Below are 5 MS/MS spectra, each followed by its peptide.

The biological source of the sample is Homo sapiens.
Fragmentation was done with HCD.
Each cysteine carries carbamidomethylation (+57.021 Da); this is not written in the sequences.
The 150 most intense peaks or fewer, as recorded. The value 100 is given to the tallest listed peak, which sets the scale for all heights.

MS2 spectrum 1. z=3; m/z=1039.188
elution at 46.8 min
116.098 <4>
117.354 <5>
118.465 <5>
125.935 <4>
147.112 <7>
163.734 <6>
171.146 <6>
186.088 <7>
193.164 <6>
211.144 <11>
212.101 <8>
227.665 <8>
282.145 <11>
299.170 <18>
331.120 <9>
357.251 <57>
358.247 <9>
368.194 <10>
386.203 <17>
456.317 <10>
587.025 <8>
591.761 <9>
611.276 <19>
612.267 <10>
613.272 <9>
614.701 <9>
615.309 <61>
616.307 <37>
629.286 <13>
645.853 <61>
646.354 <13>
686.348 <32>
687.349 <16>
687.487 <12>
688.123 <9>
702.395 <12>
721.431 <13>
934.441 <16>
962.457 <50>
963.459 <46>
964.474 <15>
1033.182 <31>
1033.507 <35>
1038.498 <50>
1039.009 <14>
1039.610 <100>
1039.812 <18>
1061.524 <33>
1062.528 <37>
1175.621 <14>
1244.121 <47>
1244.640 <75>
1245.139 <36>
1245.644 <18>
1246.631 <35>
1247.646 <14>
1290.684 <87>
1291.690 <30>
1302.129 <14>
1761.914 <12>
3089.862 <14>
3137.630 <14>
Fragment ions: 147.112 -> y1, 357.251 -> y3, 456.317 -> y4, 721.431 -> y6, 1290.684 -> y11, 645.853 -> y11++, 702.395 -> y12++, 1761.914 -> y15, 1244.121 -> y22++, 186.088 -> b2, 299.170 -> b3, 386.203 -> b4, 629.286 -> b6, 282.145 -> b3-NH3, 368.194 -> b4-H2O, 611.276 -> b6-H2O, 612.267 -> b6-NH3, 1033.182 -> prec-H2O+++, 211.144 -> internal LP, 212.101 -> internal PN, 646.354 -> y11++ iso1, 1291.690 -> y11 iso1
Match: QGLSQDPNSLSNLDQDLPNNMIHQVPIK [very likely, 90%]
Share of listed intensity explained: 36%; Protein match: UDP-glucose:glycoprotein glucosyltransferase 1 (UGGT1, Q9NYU2); Order taken from the database: Q1-G2, Q5-D6, P7-L13, D14-D16, P18-I22, H23-Q24, P26-I27

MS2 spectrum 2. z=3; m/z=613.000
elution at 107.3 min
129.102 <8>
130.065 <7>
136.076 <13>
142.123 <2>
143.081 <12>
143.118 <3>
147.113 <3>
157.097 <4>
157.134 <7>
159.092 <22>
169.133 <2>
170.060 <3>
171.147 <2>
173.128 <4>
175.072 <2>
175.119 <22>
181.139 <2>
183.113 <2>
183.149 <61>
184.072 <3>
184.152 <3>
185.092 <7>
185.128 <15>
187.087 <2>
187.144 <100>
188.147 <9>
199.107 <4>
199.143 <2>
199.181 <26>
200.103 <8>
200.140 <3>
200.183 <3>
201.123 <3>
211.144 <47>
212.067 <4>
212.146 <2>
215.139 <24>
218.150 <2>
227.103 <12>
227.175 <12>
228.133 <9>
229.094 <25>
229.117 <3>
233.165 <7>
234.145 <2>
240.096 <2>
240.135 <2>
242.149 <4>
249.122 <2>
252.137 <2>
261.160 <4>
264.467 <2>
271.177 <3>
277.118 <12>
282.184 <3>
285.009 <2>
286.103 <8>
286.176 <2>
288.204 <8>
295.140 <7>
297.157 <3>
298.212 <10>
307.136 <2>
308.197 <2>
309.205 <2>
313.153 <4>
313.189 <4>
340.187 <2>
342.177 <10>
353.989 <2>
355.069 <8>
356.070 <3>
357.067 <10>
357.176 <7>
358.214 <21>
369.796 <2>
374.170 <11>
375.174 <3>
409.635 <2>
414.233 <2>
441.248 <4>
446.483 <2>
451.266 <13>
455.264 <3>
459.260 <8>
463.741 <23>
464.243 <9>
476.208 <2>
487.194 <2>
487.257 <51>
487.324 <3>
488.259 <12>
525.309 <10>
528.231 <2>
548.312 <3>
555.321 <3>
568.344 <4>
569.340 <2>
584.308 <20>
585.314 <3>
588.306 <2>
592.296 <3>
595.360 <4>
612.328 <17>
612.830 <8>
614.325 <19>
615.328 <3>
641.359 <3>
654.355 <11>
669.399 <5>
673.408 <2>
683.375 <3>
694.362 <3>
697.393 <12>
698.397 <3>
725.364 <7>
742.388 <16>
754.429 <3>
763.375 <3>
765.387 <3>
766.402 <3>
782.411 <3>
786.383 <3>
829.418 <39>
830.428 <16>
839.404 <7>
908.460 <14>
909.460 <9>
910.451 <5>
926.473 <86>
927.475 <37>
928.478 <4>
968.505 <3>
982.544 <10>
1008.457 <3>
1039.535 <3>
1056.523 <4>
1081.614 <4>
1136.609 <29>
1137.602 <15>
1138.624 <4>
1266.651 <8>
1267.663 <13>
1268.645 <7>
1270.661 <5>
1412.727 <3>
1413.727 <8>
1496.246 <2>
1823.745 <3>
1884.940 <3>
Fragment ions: 175.119 -> y1, 288.204 -> y2, 451.266 -> y3, 742.388 -> y5, 829.418 -> y6, 926.473 -> y7, 463.741 -> y7++, 1136.609 -> y9, 1412.727 -> y11, 215.139 -> b2, 271.177 -> y2-NH3, 725.364 -> y5-NH3, 908.460 -> y7-H2O, 683.375 -> b6-H2O, 187.144 -> a2, 295.140 -> internal PSQ-H2O, 308.197 -> internal PLP, 313.153 -> internal PSQ, 340.187 -> internal EPL, 358.214 -> internal PIF, 374.170 -> internal FEP, 487.257 -> internal PIFE, 584.308 -> internal PIFEP, 697.393 -> internal PIFEPL, 136.076 -> imm. Y, 188.147 -> a2 iso1, 375.174 -> internal FEP iso1, 464.243 -> y7++ iso1, 488.259 -> internal PIFE iso1, 585.314 -> internal PIFEP iso1, 698.397 -> internal PIFEPL iso1, 830.428 -> y6 iso1, 909.460 -> y7-H2O iso1, 927.475 -> y7 iso1, 928.478 -> y7 iso2
Match: TIPIFEPLPSQYYIR [near certain, 99%]
Share of listed intensity explained: 47%; Protein match: Activating signal cointegrator 1 complex subunit 3 (ASCC3, Q8N3C0); Order taken from the database: T1-I2, P3-I4, F5-E6, P7-L8, Q11-Y12

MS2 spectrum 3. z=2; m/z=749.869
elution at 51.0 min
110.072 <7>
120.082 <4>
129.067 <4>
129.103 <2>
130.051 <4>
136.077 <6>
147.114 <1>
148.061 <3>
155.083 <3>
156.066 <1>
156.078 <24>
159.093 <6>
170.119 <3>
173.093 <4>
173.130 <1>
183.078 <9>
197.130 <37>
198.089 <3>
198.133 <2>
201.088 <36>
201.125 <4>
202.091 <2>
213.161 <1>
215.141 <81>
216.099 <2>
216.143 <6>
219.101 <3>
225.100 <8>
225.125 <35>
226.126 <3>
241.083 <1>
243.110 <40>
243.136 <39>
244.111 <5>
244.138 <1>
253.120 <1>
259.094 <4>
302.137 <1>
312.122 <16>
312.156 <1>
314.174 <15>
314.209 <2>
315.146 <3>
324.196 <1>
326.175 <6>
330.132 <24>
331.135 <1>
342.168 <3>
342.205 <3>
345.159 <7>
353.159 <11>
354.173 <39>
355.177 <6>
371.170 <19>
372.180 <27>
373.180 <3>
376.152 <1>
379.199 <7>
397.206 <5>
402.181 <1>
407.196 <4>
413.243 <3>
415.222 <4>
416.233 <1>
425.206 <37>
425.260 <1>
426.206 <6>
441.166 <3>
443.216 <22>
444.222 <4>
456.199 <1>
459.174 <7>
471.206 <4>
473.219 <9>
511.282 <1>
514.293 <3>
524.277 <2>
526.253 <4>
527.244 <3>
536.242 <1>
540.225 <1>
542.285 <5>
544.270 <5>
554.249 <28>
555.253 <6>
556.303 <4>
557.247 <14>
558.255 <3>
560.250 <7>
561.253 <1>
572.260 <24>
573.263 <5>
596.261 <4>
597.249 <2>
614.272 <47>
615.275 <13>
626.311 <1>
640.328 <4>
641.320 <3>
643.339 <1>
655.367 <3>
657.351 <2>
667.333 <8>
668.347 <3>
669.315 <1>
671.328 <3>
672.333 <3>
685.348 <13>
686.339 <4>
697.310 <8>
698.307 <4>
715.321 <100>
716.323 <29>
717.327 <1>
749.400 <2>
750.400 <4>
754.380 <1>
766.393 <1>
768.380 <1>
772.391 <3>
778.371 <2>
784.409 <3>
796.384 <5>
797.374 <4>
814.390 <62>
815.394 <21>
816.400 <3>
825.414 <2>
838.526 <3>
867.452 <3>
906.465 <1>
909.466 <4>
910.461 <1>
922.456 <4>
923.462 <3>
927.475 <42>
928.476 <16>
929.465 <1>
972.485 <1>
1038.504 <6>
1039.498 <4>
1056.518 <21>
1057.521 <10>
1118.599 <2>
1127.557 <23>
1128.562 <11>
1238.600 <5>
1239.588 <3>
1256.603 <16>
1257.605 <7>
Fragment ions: 156.078 -> y1, 243.110 -> y2, 371.170 -> y3, 557.247 -> y4, 614.272 -> y5, 715.321 -> y6, 814.390 -> y7, 927.475 -> y8, 1056.518 -> y9, 1127.557 -> y10, 243.136 -> b2, 372.180 -> b3, 443.216 -> b4, 572.260 -> b5, 685.348 -> b6, 784.409 -> b7, 225.100 -> y2-H2O, 353.159 -> y3-H2O, 540.225 -> y4-NH3, 596.261 -> y5-H2O, 597.249 -> y5-NH3, 697.310 -> y6-H2O, 796.384 -> y7-H2O, 909.466 -> y8-H2O, 1038.504 -> y9-H2O, 225.125 -> b2-H2O, 425.206 -> b4-H2O, 554.249 -> b5-H2O, 667.333 -> b6-H2O, 867.452 -> b8-H2O, 215.141 -> a2, 415.222 -> a4, 657.351 -> a6, 173.093 -> internal EA-CO, 173.130 -> internal VT-CO, 183.078 -> internal EA-H2O, 198.089 -> internal QS-H2O, 201.088 -> internal EA, 201.125 -> internal VT, 213.161 -> internal LV, 216.099 -> internal QS, 244.111 -> internal GW, 312.122 -> internal EAE-H2O, 314.174 -> internal IEA, 314.209 -> internal LVT, 315.146 -> internal WQ, 324.196 -> internal ELV-H2O, 330.132 -> internal EAE, 342.205 -> internal ELV, 345.159 -> internal TGW, 402.181 -> internal WQS, 413.243 -> internal AELV, 473.219 -> internal TGWQ, 110.072 -> imm. H, 159.093 -> imm. W, 202.091 -> internal EA iso1, 216.143 -> a2 iso1, 226.126 -> b2-H2O iso1, 244.138 -> b2 iso1, 331.135 -> internal EAE iso1, 373.180 -> b3 iso1, 426.206 -> b4-H2O iso1, 444.222 -> b4 iso1, 555.253 -> b5-H2O iso1, 558.255 -> y4 iso1, 573.263 -> b5 iso1, 615.275 -> y5 iso1, 716.323 -> y6 iso1, 717.327 -> y6 iso2, 815.394 -> y7 iso1, 816.400 -> y7 iso2, 928.476 -> y8 iso1, 1039.498 -> y9-H2O iso1, 1057.521 -> y9 iso1, 1128.562 -> y10 iso1
Match: EIEAELVTGWQSH [near certain, 99%]
Share of listed intensity explained: 78%; Protein match: Serine/threonine-protein kinase Nek10 (NEK10, Q6ZWH5); Order taken from the database: E1-I2

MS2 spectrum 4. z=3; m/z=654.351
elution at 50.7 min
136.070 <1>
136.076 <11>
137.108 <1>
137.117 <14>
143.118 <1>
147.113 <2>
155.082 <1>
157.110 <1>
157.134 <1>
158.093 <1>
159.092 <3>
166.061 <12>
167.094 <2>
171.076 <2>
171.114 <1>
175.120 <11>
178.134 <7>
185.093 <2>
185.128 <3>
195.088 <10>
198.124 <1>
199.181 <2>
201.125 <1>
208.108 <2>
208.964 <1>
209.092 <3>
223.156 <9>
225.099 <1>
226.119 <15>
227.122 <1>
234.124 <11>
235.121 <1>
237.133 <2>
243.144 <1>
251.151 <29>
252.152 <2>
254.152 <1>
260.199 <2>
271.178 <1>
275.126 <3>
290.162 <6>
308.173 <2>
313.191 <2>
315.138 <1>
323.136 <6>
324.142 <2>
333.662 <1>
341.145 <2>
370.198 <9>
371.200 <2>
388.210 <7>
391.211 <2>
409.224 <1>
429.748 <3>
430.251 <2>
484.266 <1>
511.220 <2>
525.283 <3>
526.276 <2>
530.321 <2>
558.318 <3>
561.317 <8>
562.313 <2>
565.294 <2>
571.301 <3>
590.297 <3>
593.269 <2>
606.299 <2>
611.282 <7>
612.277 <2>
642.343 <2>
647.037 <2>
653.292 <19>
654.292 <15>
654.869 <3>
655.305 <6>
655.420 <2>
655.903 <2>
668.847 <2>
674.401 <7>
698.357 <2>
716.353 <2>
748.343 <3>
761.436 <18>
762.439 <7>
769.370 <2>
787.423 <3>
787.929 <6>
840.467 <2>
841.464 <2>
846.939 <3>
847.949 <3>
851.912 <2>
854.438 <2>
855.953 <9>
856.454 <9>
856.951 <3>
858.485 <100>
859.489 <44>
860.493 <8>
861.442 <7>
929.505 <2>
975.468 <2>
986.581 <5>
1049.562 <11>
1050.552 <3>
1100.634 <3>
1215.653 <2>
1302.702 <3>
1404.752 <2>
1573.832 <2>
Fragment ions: 175.120 -> y1, 561.317 -> y4, 674.401 -> y5, 761.436 -> y6, 858.485 -> y7, 429.748 -> y7++, 986.581 -> y8, 1100.634 -> y9, 1215.653 -> y10, 1573.832 -> y14, 787.423 -> y14++, 525.283 -> y14+++, 855.953 -> y15++, 251.151 -> b2, 388.210 -> b3, 558.318 -> b5, 975.468 -> b9, 157.110 -> y1-H2O, 158.093 -> y1-NH3, 271.178 -> y2-NH3, 840.467 -> y7-H2O, 841.464 -> y7-NH3, 846.939 -> y15-H2O++, 370.198 -> b3-H2O, 223.156 -> a2, 530.321 -> a5, 143.118 -> internal GL-CO, 167.094 -> internal HG-CO, 171.114 -> internal GL, 185.093 -> internal PS, 195.088 -> internal HG, 201.125 -> internal SL, 243.144 -> internal NK, 275.126 -> internal HH, 308.173 -> internal HGL, 313.191 -> internal KPS, 409.224 -> internal HGLT, 159.092 -> imm. W, 252.152 -> b2 iso1, 371.200 -> b3-H2O iso1, 430.251 -> y7++ iso1, 762.439 -> y6 iso1, 787.929 -> y14++ iso1, 856.454 -> y15++ iso1, 856.951 -> y15++ iso2, 859.489 -> y7 iso1, 860.493 -> y7 iso2
Match: LHHGLTSDNKPSLSWLR [near certain, 99%]
Share of listed intensity explained: 59%; Protein match: Rho GTPase-activating protein 1 (ARHGAP1, Q07960); Order taken from the database: L1-H2, G4-L5, T6-S7, S14-L16

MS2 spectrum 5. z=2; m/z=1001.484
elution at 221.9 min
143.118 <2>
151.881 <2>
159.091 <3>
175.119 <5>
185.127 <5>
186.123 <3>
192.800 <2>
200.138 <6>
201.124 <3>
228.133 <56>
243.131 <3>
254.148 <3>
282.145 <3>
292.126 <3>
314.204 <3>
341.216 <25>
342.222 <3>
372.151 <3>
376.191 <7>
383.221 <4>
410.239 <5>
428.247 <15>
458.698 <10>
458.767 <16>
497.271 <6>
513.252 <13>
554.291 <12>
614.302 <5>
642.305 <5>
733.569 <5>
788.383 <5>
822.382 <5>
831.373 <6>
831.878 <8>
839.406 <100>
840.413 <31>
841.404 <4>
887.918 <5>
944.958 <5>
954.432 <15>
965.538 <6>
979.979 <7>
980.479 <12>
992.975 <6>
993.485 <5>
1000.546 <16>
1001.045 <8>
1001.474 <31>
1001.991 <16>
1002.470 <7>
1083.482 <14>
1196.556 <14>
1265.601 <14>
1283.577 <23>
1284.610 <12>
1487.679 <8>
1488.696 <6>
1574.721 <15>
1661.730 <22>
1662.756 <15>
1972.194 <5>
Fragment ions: 175.119 -> y1, 376.191 -> y3, 513.252 -> y4, 614.302 -> y5, 839.406 -> y7, 954.432 -> y8, 1083.482 -> y9, 1196.556 -> y10, 1283.577 -> y11, 642.305 -> y11++, 1487.679 -> y13, 1574.721 -> y14, 1661.730 -> y15, 831.373 -> y15++, 887.918 -> y16++, 228.133 -> b2, 341.216 -> b3, 428.247 -> b4, 822.382 -> y7-NH3, 1265.601 -> y11-H2O, 410.239 -> b4-H2O, 497.271 -> b5-H2O, 554.291 -> b6-H2O, 788.383 -> b8-H2O, 200.138 -> a2, 992.975 -> prec-NH3++, 1001.474 -> prec++, 201.124 -> internal LS, 243.131 -> internal LE, 292.126 -> internal SGF, 314.204 -> internal LLS, 342.222 -> b3 iso1, 831.878 -> y15++ iso1, 840.413 -> y7 iso1, 993.485 -> prec-NH3++ iso1
Match: [+43.0058]-ALLSSGFSLEDPQTHSNR [near certain, 99%]
Share of listed intensity explained: 73%; Protein match: Heat shock protein HSP 90-beta (HSP90AB1, P08238); Order taken from the database: A1-L2, G6-F7, P12-Q13, S16-N17